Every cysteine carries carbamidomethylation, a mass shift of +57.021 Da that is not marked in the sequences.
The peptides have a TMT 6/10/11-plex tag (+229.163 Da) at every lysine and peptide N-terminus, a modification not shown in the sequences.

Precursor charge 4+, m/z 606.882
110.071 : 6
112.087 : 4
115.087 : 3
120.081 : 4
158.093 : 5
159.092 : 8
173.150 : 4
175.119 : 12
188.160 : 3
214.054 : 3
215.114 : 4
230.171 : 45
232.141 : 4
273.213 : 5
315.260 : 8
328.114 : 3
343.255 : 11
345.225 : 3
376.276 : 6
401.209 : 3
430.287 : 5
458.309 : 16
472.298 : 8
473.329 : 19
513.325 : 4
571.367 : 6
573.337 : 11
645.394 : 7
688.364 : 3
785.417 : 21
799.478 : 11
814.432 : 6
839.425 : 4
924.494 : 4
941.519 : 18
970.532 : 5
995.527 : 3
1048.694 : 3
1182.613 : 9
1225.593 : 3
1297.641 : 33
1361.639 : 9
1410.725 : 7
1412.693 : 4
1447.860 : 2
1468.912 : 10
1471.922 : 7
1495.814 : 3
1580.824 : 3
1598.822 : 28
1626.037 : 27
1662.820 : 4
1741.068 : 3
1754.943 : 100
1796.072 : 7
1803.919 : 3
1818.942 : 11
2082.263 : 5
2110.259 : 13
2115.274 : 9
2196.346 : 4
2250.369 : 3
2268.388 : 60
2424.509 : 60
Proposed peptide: IEVIDGKYAFKPK (prob. 0.99)
Cleavages seen: 9 of 12 | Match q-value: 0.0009 | Residues the ladder does not order: G6-Y8, F10-K11
Peak annotations: 120.08 imm F, 230.17 whole tag, 315.26 a1, 343.26 b1, 376.28 y1, 472.30 b2, 473.33 y2, 571.37 b3, 799.48 b5, 1048.69 y5, 1447.86 b9, 1626.04 y8, 1741.07 y9, 2082.26 y12, 2424.51 prec

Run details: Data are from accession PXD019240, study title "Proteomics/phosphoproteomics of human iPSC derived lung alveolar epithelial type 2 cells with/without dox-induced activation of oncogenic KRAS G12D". The sample under study is from Homo sapiens. Sample conditions: strain: iPSC line with NKX2-1 GFP and SFTPC tdTomato reporters; material: iPSC-derived alveolar epithelial type 2 cells; genotype: doxycycline-inducible KRAS G12D in AAVS1; extract: whole proteome; tmt mix: doxycycline vs vehicle. The protease here was trypsin. Spectra from Q Exactive HF-X. Charge deconvolution was applied to those fragments whose charge was readable.